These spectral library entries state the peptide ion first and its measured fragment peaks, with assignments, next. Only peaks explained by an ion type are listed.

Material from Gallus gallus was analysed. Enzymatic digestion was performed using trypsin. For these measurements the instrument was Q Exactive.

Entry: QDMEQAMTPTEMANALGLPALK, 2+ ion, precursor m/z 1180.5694
104.053:13% [immonium M]
129.102:7% [y1-H2O]
147.113:9% [y1]
226.082:6% [b2-H2O]
240.098:9% [int. EQ-H2O]
244.093:17% [b2]
247.075:7% [int. DM]
258.108:7% [int. EQ]
358.107:12% [b3-NH3]
371.137:4% [int. MEQ-H2O]
375.132:16% [b3]
389.149:12% [int. MEQ]
428.287:73% [y4]
460.187:5% [int. MEQA]
476.180:6% [a4]
487.151:18% [b4-NH3]
504.179:16% [b4]
541.371:6% [y5]
598.392:26% [y6]
614.218:17% [b5-H2O]
632.236:11% [b5]
686.246:32% [b6-NH3]
703.263:10% [b6]
711.476:11% [y7]
782.516:11% [y8]
917.354:8% [b8-H2O]
1425.774:100% [y14]
1526.821:42% [y15]
Estimated probability: 99%

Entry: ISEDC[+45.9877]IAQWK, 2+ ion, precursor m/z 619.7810
101.071:62% [immonium Q]
102.055:36% [immonium E]
147.112:62% [y1]
159.090:30% [immonium W]
173.127:100% [a2]
201.123:63% [b2]
312.156:12% [b3-H2O]
333.188:64% [y2]
394.073:13% [int. EDC[+45.9877]]
481.107:16% [int. SEDC[+45.9877]]
532.289:74% [y4]
645.371:19% [y5]
909.395:45% [y7]
1125.469:88% [y9]
Estimated probability: 99%

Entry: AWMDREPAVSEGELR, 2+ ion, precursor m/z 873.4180
104.053:3% [immonium M]
143.118:3% [int. AV-CO]
159.092:64% [immonium W]
171.113:6% [int. AV]
175.119:41% [y1]
230.129:10% [a2]
258.126:27% [b2]
288.203:54% [y2]
474.265:26% [y4]
621.826:100% [y11(2+)]
660.295:12% [b5]
864.410:46% [parent-H2O(2+)]
957.501:54% [y9]
1056.494:14% [b9]
1086.540:19% [y10]
1272.559:19% [b11]
1458.632:41% [b13]
Estimated probability: 99%